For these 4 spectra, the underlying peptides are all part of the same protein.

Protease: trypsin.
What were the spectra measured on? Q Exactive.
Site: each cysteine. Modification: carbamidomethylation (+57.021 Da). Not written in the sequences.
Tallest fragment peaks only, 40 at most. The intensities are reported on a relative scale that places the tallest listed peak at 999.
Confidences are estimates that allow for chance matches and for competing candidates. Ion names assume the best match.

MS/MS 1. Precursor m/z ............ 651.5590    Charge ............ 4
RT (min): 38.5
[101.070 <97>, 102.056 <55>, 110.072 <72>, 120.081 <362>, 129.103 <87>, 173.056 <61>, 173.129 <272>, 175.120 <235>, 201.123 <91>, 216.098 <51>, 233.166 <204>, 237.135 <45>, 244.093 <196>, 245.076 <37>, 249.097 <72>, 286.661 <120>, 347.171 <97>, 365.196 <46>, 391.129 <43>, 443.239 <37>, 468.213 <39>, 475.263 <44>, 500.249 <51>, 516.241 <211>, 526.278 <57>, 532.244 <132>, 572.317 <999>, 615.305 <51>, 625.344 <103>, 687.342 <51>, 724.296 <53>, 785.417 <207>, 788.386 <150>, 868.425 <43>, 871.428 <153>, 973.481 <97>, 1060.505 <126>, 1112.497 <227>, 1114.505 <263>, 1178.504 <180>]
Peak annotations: 175.120 (y1), 347.171 (y3), 475.263 (y4), 572.317 (y5), 286.661 (y5++), 687.342 (y6), 788.386 (y7), 468.213 (y8++), 532.244 (y10++), 1178.504 (y11), 526.278 (b4), 625.344 (b5), 868.425 (b7), 1112.497 (b9), 871.428 (y8-CH4SO), 500.249 (y10-CH4SO++), 1114.505 (y11-CH4SO), 233.166 (a2), 173.056 (internal DG), 173.129 (internal TV-CO), 201.123 (internal TV), 237.135 (internal HV), 245.076 (internal DE), 391.129 (internal DGAM[+15.9949]), 101.070 (imm. Q), 102.056 (imm. E), 110.072 (imm. H), 120.081 (imm. F)
Match: FIQHVQDEDLTVDGAM[+15.9949]TDPKGDR (confidence 99%)
Another precursor seems to contribute: NESGMGLVPEDR (2+), giving 244.093 (b2), 516.241 (y4), 615.305 (y5), 785.417 (y7), 973.481 (y9), 1060.505 (y10)

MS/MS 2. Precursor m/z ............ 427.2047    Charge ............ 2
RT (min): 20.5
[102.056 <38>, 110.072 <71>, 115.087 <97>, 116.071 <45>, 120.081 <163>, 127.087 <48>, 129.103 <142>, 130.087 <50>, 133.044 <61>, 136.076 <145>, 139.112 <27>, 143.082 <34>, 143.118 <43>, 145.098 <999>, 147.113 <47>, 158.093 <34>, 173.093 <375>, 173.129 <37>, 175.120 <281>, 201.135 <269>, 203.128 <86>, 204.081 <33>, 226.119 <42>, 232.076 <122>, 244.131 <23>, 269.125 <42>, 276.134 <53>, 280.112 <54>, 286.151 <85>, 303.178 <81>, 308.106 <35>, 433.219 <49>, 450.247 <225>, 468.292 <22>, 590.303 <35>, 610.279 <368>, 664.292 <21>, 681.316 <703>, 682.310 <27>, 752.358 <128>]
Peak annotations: 175.120 (y1), 303.178 (y2), 450.247 (y3), 610.279 (y4), 681.316 (y5), 752.358 (y6), 173.093 (b2), 244.131 (b3), 158.093 (y1-NH3), 286.151 (y2-NH3), 433.219 (y3-NH3), 664.292 (y5-NH3), 226.119 (b3-H2O), 145.098 (a2), 115.087 (internal AA-CO), 143.082 (internal AA), 204.081 (internal AC-CO), 232.076 (internal AC), 276.134 (internal FQ), 280.112 (internal CF-CO), 308.106 (internal CF), 120.081 (imm. F), 133.044 (imm. C(cam))
Match: TAACFQR (confidence 99%)

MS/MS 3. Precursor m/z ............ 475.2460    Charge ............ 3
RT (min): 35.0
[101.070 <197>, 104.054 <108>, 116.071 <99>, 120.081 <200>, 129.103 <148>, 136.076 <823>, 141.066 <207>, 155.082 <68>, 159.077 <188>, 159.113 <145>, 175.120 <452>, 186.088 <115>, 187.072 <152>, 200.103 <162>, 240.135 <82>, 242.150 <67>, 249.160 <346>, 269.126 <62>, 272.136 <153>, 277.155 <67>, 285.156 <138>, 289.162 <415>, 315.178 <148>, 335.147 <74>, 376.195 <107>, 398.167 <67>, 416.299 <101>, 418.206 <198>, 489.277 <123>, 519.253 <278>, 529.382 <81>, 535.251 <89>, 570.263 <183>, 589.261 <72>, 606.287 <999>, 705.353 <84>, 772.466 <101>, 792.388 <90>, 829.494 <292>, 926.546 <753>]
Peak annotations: 175.120 (y1), 289.162 (y2), 418.206 (y3), 519.253 (y4), 606.287 (y5), 705.353 (y6), 792.388 (y7), 277.155 (b2), 272.136 (y2-NH3), 589.261 (y5-NH3), 249.160 (a2), 141.066 (internal AS-H2O), 159.077 (internal AS), 186.088 (internal QG), 242.150 (internal LQ), 285.156 (internal QGV), 101.070 (imm. Q), 136.076 (imm. Y)
Match: YLQGVASVSTENR (confidence 99%)
Another precursor seems to contribute: ADAQLPGNEIIKR (3+), giving 187.072 (b2), 416.299 (y3), 529.382 (y4), 772.466 (y6), 829.494 (y7), 926.546 (y8)

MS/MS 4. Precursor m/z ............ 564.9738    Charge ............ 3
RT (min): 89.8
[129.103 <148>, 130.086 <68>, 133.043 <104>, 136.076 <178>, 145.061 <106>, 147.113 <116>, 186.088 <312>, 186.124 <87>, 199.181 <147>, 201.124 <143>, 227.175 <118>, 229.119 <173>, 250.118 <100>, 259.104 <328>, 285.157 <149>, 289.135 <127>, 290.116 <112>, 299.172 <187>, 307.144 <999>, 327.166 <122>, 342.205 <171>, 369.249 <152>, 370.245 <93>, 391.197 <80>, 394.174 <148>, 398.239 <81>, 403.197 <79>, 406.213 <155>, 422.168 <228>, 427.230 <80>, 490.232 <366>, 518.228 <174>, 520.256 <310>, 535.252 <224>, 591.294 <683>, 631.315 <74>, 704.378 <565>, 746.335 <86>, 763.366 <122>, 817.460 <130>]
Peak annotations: 147.113 (y1), 307.144 (y2), 406.213 (y3), 520.256 (y4), 591.294 (y5), 704.378 (y6), 817.460 (y7), 145.061 (b2), 259.104 (b3), 422.168 (b4), 535.252 (b5), 763.366 (b7), 129.103 (y1-H2O), 130.086 (y1-NH3), 289.135 (y2-H2O), 290.116 (y2-NH3), 518.228 (b5-NH3), 631.315 (b6-NH3), 746.335 (b7-NH3), 394.174 (a4), 186.088 (internal AN), 199.181 (internal LI-CO), 201.124 (internal ID-CO), 227.175 (internal LI), 229.119 (internal ID), 285.157 (internal ANV), 299.172 (internal LAN), 342.205 (internal LID), 391.197 (internal NYL), 398.239 (internal LANV), 133.043 (imm. C(cam)), 136.076 (imm. Y)
Match: SGNYLIDLLLANVCK (confidence 99%)

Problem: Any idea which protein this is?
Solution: 4-hydroxybutyryl-CoA dehydratase/vinylacetyl-CoA-Delta-isomerase (HMPREF9195_01869, A0AA87NQI7, Treponema medium).

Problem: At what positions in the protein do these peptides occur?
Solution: TAACFQR (97-103), FIQHVQDEDLTVDGAMTDPKGDR (135-157), SGNYLIDLLLANVCK (356-370), YLQGVASVSTENR (413-425).

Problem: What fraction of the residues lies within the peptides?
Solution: Coverage = 58/483 residues = 12%.